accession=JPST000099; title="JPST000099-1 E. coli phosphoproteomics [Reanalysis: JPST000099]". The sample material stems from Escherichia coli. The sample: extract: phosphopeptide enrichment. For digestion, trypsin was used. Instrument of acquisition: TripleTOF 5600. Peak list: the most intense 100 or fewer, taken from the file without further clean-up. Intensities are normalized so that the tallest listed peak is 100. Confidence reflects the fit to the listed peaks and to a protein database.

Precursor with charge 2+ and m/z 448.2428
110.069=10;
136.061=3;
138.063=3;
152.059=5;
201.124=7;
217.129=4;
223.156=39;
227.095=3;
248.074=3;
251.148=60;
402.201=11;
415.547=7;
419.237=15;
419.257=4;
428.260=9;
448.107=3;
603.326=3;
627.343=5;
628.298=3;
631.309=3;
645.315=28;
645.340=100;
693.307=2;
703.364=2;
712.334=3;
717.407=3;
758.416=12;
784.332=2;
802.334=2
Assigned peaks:
110.069  imm. H
223.156  a2
251.148  b2
419.237  y3
628.298  y5-NH3
645.340  y5
703.364  b6-H2O
758.416  y6
Leading candidate: HLPEPFR 85%
Modified residues: none
Molecular formula: C42H62N12O10
Monoisotopic mass: 894.4712 Da
Mass error: -0.2 ppm
Explained intensity: 68%
Cleavages seen: 3 of 6
From protein: Tryptophanase (tnaA, Q8XB34)
Position in protein: 6-12
Taxon: Escherichia coli
Precursor neutral mass: 894.471 Da
Stretches of unproven order: P3-E4, P5-R7